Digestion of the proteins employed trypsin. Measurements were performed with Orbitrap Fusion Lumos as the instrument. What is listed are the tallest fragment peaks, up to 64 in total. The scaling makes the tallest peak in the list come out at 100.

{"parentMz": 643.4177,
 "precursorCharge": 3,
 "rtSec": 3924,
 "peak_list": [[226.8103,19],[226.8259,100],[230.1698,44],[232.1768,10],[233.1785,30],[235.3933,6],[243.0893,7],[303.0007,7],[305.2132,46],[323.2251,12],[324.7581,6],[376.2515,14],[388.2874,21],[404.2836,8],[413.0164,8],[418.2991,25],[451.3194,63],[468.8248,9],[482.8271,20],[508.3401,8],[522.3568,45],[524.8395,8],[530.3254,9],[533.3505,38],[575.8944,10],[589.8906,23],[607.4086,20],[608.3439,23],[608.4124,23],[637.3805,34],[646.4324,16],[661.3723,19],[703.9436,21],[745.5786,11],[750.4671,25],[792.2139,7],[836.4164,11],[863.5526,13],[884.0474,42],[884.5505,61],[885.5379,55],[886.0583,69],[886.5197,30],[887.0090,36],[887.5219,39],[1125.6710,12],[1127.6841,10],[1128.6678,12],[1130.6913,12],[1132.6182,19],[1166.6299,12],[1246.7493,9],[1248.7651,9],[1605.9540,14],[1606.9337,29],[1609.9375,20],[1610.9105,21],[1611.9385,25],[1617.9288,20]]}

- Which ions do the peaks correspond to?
  y1: 451.32
intact tag: 305.21
y2: 522.36
b4++: 533.35
y3: 637.38
b1: 418.30
y4: 750.47
b5++: 589.89
b7++: 703.94
b3++: 482.83
b6++: 646.43
y5: 863.55
b4-NH3++: 524.84

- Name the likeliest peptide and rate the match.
  [TMTpro]-LK[TMTpro]NTLIDAK[TMTpro] (99%)

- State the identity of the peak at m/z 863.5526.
  The ion y5 accounts for m/z 863.5526: the last 5 residues (LIDAK), charge 1+.

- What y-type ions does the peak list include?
  y1, y2, y3, y4 and y5.

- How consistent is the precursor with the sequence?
  The theoretical value, m/z 643.4169, yields a relative error of +1.3 ppm.

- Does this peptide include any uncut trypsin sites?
  1, namely after K2.